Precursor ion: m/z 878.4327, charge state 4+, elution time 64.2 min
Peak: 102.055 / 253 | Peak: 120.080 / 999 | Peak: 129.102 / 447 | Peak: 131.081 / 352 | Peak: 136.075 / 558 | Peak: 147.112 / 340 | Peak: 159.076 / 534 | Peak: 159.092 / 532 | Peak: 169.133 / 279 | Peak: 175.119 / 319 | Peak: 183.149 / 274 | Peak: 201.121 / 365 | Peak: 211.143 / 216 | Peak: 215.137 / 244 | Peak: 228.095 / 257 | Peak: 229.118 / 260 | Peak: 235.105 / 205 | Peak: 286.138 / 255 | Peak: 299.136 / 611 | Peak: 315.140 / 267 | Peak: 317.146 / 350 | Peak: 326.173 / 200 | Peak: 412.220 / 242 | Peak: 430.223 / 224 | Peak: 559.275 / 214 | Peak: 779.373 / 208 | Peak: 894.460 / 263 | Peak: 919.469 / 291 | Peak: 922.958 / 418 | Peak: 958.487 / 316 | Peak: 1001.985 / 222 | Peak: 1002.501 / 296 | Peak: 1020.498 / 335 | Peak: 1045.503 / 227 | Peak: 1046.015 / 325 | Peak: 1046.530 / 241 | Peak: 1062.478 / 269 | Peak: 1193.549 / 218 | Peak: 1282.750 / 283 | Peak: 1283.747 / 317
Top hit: SASAIESFASELVESSAGPVEVTELTGPDVM[Oxidation]EKK
Assignment confidence: 90%
Theoretical neutral mass: 3509.6971 Da; Matched intensity: 67%; Bonds covered: 13 of 33; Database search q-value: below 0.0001; Order taken from the database: S1-A2, S3-A4, S7-L12, V13-E14, P19-L25, G27-K33
Peak labels:
Peak: 102.055 / 253 (E immonium) | Peak: 120.080 / 999 (F immonium) | Peak: 129.102 / 447 (y1-18) | Peak: 131.081 / 352 (a2) | Peak: 136.075 / 558 (unassigned) | Peak: 147.112 / 340 (y1) | Peak: 159.076 / 534 (b2) | Peak: 159.092 / 532 (unassigned) | Peak: 169.133 / 279 (unassigned) | Peak: 175.119 / 319 (unassigned) | Peak: 183.149 / 274 (unassigned) | Peak: 201.121 / 365 (VT internal) | Peak: 211.143 / 216 (unassigned) | Peak: 215.137 / 244 (LT internal) | Peak: 228.095 / 257 (b3-18) | Peak: 229.118 / 260 (VE internal) | Peak: 235.105 / 205 (SF internal) | Peak: 286.138 / 255 (unassigned) | Peak: 299.136 / 611 (b4-18) | Peak: 315.140 / 267 (unassigned) | Peak: 317.146 / 350 (b4) | Peak: 326.173 / 200 (unassigned) | Peak: 412.220 / 242 (b5-18) | Peak: 430.223 / 224 (b5) | Peak: 559.275 / 214 (b6) | Peak: 779.373 / 208 (unassigned) | Peak: 894.460 / 263 (y16^2) | Peak: 919.469 / 291 (y8) | Peak: 922.958 / 418 (y17^2) | Peak: 958.487 / 316 (y18^2) | Peak: 1001.985 / 222 (y19^2) | Peak: 1002.501 / 296 (y9-18) | Peak: 1020.498 / 335 (y9) | Peak: 1045.503 / 227 (y20^2) | Peak: 1046.015 / 325 (unassigned) | Peak: 1046.530 / 241 (unassigned) | Peak: 1062.478 / 269 (b11-18) | Peak: 1193.549 / 218 (b12) | Peak: 1282.750 / 283 (unassigned) | Peak: 1283.747 / 317 (unassigned)

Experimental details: Derived from Arabidopsis thaliana. Conditions of this sample: strain: Col-0; material: seedling nuclei; time: 15-day-old seedlings; medium: MS medium with 1% sucrose; extract: nuclear protein extract. Peptides were generated by digestion with trypsin. MS used: Q Exactive Plus.